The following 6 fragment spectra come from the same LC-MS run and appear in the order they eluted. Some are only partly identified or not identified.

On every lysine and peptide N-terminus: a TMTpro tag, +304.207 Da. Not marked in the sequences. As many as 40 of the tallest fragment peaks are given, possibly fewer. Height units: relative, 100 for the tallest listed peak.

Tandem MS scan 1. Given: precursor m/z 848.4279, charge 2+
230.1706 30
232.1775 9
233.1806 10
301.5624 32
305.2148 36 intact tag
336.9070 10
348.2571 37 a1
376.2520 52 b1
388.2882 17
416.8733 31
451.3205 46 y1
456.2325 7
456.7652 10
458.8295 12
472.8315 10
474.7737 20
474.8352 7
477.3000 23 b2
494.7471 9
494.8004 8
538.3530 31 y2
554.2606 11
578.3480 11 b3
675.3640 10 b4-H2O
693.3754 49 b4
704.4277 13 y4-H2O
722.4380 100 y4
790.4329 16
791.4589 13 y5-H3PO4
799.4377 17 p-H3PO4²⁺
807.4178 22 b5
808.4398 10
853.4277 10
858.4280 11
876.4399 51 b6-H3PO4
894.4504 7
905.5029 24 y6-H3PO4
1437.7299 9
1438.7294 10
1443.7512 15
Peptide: ATTDNS(+79.97)PSSK - confident, 98%
Cleavages seen: 8 of 9

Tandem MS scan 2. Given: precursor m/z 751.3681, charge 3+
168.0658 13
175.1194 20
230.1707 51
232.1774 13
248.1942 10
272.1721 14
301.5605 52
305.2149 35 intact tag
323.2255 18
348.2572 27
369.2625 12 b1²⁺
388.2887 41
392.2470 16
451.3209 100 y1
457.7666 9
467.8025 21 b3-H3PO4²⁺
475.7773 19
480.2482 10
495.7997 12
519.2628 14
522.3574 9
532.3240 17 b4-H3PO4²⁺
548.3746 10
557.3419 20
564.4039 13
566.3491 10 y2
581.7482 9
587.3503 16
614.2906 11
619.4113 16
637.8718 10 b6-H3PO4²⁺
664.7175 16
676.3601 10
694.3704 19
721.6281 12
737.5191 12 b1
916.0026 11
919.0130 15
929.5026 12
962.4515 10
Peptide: KQS(+79.97)EPNS(+79.97)M(+15.99)DK - confident, 99%
Cleavages seen: 3 of 9

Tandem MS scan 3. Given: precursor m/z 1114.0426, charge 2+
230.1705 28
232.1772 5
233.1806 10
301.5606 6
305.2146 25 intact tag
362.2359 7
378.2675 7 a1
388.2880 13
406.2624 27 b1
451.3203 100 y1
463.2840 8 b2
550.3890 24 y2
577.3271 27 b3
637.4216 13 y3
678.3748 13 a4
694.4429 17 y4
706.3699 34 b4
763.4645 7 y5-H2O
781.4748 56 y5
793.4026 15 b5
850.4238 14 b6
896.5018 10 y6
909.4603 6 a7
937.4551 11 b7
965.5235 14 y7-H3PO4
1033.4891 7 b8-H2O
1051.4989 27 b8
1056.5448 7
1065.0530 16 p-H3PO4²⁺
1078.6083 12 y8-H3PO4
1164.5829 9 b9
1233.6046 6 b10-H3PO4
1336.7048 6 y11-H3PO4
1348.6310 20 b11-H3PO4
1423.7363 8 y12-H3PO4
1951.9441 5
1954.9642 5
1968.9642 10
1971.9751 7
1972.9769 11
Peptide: TGNESGSNLS(+79.97)DSGSVK - confident, 99%
Cleavages seen: 15 of 15

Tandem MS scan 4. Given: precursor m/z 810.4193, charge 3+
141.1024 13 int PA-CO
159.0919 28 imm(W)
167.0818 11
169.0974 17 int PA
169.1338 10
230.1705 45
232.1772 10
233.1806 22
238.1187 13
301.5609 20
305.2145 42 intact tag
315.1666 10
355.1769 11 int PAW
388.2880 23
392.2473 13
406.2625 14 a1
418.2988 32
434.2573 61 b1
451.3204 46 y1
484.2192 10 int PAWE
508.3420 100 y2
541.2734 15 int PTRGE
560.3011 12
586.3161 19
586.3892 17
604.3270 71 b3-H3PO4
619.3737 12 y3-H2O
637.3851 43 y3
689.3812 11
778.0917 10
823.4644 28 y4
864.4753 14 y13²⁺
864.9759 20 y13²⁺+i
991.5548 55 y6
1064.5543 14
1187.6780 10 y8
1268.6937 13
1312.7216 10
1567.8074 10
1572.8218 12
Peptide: ETS(+79.97)PTRGEPVPAWEGK - probable, 90% or ET(+79.97)SPTRGEPVPAWEGK - unlikely, 5%
The site of the modification is ambiguous.
Cleavages seen: 8 of 15

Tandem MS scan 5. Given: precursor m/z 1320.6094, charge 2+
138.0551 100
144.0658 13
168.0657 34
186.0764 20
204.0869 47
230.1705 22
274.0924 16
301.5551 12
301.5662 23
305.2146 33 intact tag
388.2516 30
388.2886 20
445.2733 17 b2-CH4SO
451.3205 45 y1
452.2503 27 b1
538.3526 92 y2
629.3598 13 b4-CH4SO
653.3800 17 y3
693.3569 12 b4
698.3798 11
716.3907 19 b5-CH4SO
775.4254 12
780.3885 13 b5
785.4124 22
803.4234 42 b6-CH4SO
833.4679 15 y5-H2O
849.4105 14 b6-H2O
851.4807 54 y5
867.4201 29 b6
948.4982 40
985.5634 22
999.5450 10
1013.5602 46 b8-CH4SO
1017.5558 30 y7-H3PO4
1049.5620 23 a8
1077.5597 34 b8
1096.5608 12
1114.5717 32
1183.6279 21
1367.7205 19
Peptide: M(+15.99)GPSSSPIPSPS(+79.97)PS(+79.97)PTDSK - possible, 50% or M(+15.99)GPSSSPIPS(+79.97)PSPS(+79.97)PTDSK - possible, 45%
The site of the modification is ambiguous.

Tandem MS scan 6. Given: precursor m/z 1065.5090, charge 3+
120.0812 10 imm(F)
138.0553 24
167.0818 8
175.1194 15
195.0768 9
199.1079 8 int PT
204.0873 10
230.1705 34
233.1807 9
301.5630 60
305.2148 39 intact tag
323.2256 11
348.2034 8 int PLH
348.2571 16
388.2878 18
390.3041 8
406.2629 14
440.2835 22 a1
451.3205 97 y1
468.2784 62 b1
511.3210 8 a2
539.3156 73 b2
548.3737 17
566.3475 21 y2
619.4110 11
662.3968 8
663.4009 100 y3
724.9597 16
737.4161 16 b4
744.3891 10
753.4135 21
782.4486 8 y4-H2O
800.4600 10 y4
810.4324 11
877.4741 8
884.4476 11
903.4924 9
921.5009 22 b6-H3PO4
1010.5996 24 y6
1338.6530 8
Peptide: YAPTTT(+79.97)PS(+79.97)PEDGFEVQPLHPDK - likely, 70% or YAPTT(+79.97)TPS(+79.97)PEDGFEVQPLHPDK - unlikely, 20%
The site of the modification is ambiguous.

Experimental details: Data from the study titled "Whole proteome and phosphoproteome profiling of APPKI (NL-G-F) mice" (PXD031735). The sample is from Mus musculus. Brain proteome and phosphoproteome of APP knock-in (NL-G-F) mice were profiled with TMT labelling and compared with wild type controls to understand molecular changes in amyloid pathology. Sample conditions: material: brain. The sample was digested using trypsin. The instrument was Q Exactive HF, and the fragmentation method was HCD.